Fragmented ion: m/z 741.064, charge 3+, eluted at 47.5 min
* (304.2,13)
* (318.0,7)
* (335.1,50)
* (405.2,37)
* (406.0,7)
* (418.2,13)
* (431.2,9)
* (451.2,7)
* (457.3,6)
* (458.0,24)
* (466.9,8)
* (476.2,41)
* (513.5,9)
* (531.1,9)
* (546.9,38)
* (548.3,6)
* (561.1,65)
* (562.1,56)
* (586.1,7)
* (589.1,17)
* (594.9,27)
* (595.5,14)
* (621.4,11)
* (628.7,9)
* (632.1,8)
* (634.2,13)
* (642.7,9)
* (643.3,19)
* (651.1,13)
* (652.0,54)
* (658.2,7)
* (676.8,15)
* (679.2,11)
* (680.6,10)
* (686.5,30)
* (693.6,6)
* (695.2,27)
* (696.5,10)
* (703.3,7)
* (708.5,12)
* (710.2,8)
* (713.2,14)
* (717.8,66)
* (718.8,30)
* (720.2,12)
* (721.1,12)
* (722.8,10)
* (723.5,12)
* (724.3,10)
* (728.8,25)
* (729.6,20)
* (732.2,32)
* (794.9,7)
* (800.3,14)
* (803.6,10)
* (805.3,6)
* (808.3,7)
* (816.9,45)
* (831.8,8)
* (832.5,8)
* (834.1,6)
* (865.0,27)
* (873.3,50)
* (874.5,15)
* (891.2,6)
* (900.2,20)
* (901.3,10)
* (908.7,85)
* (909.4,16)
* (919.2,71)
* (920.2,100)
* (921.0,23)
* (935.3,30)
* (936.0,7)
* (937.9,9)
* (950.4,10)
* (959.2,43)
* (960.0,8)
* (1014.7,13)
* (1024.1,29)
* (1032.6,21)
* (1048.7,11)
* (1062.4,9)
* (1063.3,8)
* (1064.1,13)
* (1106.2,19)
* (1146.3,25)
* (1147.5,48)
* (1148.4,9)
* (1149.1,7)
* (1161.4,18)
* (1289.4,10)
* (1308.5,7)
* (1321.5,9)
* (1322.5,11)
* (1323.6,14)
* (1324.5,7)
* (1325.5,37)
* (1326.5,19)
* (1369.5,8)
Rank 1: K(tmtpro)ATQQAEQLSNELATER
Certainty: good, 95%
Mods: a TMTpro tag on K1; Cleavages seen: 10 of 16; Protein's organism: Homo sapiens; Order not shown by the fragments: K1-Q5, E7-Q8, N11-E12
Peak identities:
304.2  y2
405.2  y3
406.0  y3 M+1
431.2  b5 2+
451.2  y8-H2O 2+
466.9  b6 2+
476.2  y4
595.5  b8 2+
652.0  b9 2+
686.5  b10-H2O 2+
816.9  b12 2+
832.5  y7
873.3  b13 2+
909.4  b14 2+
919.2  y8
1024.1  b16 2+
1032.6  y9

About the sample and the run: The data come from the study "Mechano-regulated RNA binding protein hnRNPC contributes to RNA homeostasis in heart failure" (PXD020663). The sample analysed here came from Homo sapiens. Enzymatic digestion was performed using trypsin. Instrument = Orbitrap Fusion Lumos; fragmentation = CID. MS2 resolution: low (0.5 m/z tolerance).